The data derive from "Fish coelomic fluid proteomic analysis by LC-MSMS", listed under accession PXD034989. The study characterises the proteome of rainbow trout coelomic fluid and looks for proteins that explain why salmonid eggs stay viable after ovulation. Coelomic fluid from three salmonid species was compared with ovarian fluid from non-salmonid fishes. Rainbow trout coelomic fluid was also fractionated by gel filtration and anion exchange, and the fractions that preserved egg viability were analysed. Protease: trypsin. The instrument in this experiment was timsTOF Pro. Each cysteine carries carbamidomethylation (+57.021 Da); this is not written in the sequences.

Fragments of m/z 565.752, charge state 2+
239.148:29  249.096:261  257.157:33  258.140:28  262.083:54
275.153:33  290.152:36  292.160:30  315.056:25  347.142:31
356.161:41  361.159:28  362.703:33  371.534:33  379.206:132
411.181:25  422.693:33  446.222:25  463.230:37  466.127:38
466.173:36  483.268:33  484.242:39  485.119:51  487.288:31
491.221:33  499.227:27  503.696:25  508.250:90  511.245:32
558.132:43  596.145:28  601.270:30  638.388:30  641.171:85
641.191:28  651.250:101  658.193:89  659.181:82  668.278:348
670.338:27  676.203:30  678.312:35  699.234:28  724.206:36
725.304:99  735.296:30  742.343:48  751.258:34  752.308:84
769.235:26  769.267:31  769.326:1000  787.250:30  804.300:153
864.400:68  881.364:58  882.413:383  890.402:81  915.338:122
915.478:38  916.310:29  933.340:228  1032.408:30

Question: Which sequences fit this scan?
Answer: [Gln->pyro-Glu]-QHITCEGFR
Probability correct: 99%
Also possible: nothing close

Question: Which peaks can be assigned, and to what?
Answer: 249.096 [b_2+], 262.083 [internal-TC], 379.206 [y_3+], 463.230 [b_4+], 491.221 [y_4-NH3+], 508.250 [y_4+], 651.250 [y_5-NH3+], 668.278 [y_5+], 752.308 [b_6+], 769.326 [y_6+], 864.400 [y_7-H2O+], 882.413 [y_7+]

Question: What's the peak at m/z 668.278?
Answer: The peak at m/z 668.278 is the ion y_5+, which here means the last 5 residues (CEGFR), charge 1+.

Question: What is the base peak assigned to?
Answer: m/z 769.326 = y_6+; the last 6 residues (TCEGFR), charge 1+.